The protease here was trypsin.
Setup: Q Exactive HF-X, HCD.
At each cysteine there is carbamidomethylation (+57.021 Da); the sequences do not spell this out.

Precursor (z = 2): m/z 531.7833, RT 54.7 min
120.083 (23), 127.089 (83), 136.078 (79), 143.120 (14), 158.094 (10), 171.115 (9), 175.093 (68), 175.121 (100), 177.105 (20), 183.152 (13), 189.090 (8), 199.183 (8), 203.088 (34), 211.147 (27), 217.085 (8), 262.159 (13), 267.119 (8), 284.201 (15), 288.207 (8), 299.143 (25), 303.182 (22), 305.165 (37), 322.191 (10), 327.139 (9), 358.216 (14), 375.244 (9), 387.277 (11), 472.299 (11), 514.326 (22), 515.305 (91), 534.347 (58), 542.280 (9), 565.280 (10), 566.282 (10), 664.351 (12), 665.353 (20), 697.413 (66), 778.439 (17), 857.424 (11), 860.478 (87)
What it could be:
#1 AMYYFVLR	0.99
Mods: none
Elemental formula: C52H75N11O11S
Theoretical neutral mass: 1061.5368 Da
Share of listed intensity explained: 52%
Cleavages seen: 6 of 7
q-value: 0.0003
Source protein: DUF2508 domain-containing protein (BTBSAS_60040, A0A1D2KGL4)
Protein's organism: Brochothrix thermosphacta
Neutral mass: 1061.552 Da
Fragment ions: 120.08 (imm F) | 136.08 (imm Y) | 158.09 (y1-NH3) | 175.09 (a2) | 175.12 (y1) | 203.09 (b2) | 288.21 (y2) | 299.14 (YY-CO internal) | 327.14 (YY internal) | 387.28 (y3) | 534.35 (y4) | 697.41 (y5) | 860.48 (y6)